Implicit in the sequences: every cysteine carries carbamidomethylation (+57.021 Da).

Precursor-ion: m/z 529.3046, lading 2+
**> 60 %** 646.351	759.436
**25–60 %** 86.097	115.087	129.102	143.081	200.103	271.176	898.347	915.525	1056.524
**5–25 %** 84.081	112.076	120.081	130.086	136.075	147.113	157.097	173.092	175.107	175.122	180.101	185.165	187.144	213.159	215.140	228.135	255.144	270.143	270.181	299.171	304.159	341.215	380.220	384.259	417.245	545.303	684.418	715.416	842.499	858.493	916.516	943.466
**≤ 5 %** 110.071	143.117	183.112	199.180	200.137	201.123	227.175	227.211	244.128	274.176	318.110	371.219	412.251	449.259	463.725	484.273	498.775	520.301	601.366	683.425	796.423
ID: AAGVLTQIER
Posterior probability: 99%
Modifications: none | Formula: C45H80N14O15 | Mass error: +1.8 ppm | Intensity explained: 66% | Bond coverage: 7 of 9 | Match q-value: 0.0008 | Neutral mass: 1056.595 Da | Specificity: one end was not made by the enzyme | Residues the ladder does not order: E9-R10
What each peak is:
| m/z | ion |
|---|---|
| 759.436 | y6 |
| 646.351 | y5 |
| 271.176 | a4 |
| 86.097 | imm L/I |
| 200.103 | b3 |
| 129.102 | GV-CO internal |
| 915.525 | y8 |
| 143.081 | b2 |
| 115.087 | a2 |
| 299.171 | b4 |
| 187.144 | LT-CO internal |
| 545.303 | y4 |
| 215.140 | LT internal |
| 228.135 | AGV internal |
| 185.165 | VL-CO internal |
| 341.215 | AGVL internal |
| 384.259 | a5 |
| 417.245 | y3 |
| 213.159 | VL internal |
| 157.097 | GV internal |
| 304.159 | y2 |
| 270.181 | GVL internal |
| 380.220 | y6++ |
| 371.219 | y6-H2O++ |
| 449.259 | y8-H2O++ |
| 520.301 | precursor-H2O++ |
| 412.251 | b5 |

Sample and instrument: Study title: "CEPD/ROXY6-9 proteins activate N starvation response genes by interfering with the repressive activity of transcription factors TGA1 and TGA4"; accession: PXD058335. Material from Arabidopsis thaliana was analysed. The sample: strain: Col-0; material: root; treatment: biotin 150 µM, 1 h; extract: streptavidin pull-down of biotinylated proteins. The peptides come from proteins digested with trypsin. The spectra were recorded on Q Exactive HF. Fragment m/z values are singly charged equivalents where a charge could be assigned, and as recorded otherwise.